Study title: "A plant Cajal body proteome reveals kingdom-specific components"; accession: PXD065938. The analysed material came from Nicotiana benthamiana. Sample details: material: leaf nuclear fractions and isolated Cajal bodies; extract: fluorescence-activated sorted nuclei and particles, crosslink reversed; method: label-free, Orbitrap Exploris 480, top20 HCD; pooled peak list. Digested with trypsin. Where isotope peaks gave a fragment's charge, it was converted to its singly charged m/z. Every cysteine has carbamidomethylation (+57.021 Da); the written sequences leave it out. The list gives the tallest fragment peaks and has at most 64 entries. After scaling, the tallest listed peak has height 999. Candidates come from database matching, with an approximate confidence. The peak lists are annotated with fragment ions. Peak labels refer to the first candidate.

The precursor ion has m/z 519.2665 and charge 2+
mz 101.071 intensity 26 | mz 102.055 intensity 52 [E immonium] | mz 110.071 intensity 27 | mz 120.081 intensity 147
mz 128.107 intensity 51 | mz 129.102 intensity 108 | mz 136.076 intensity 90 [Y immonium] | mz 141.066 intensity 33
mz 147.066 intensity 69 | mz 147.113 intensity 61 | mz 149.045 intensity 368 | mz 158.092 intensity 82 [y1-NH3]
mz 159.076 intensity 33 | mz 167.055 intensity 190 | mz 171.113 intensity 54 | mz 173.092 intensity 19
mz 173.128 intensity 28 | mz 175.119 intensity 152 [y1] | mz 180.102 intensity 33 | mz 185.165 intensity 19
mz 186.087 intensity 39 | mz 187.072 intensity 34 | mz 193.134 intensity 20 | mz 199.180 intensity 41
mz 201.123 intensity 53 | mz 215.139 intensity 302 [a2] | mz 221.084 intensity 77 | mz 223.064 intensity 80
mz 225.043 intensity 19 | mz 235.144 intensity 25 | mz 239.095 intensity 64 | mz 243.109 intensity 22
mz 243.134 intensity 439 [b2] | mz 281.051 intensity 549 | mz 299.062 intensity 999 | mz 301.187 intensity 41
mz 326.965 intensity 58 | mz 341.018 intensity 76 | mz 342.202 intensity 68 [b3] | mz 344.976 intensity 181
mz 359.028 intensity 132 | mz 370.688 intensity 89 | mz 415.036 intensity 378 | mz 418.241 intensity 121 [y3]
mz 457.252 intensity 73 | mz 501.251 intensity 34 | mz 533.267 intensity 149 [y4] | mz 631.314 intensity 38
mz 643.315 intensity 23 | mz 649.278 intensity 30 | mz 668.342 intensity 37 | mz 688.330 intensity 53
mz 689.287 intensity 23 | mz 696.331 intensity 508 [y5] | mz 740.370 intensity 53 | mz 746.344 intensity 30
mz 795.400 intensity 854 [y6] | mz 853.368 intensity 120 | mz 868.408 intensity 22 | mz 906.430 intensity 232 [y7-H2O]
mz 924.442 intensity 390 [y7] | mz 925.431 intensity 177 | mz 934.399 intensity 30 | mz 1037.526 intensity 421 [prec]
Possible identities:
1. IEVYDKDR (99%)
Elemental formula: C45H72N12O16
Monoisotopic mass: 1036.5189 Da
Error: -0.5 ppm
Bonds covered: 6 of 7
Precursor neutral mass: 1036.518 Da